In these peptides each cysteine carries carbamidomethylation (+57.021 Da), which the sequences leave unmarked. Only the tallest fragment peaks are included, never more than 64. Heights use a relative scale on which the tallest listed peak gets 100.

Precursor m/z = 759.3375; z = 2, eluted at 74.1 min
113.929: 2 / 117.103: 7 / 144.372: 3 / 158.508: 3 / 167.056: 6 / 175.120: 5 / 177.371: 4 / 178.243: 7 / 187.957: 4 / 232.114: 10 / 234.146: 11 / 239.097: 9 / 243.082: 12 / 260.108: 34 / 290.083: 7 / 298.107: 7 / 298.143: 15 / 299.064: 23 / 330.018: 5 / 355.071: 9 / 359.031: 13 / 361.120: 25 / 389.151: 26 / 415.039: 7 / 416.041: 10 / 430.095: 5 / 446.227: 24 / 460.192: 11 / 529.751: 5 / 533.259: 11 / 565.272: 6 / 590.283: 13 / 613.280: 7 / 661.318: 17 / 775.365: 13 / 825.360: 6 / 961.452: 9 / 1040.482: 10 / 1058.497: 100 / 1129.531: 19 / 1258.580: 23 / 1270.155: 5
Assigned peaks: 234.146: y2, 446.227: y4, 533.259: y5, 590.283: y6, 661.318: y7, 775.365: y8, 961.452: y9, 1058.497: y10, 529.751: y10++, 1129.531: y11, 565.272: y11++, 1258.580: y12, 260.108: b2, 389.151: b3, 460.192: b4, 1040.482: y10-H2O, 232.114: a2, 290.083: internal CE, 298.143: internal EAP, 361.120: internal CEA, 613.280: internal PWNAGS
Leading candidate: VCEAPWNAGSPDSK, probability 0.99
Monoisotopic mass: 1516.6616 Da | Bond coverage: 10 of 13 | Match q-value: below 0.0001 | Order taken from the database: V1-C2, P11-D12, S13-K14

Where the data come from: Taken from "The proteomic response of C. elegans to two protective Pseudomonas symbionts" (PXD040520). Sample organism: Caenorhabditis elegans. Recorded for this sample: material: whole body; genotype: wild type; treatment: Pseudomonas lurida MYb11; time: 12 h post L4 (young adult); medium: peptone-free medium plates. Protease: trypsin. How were the spectra acquired? On Orbitrap Fusion Lumos, using HCD.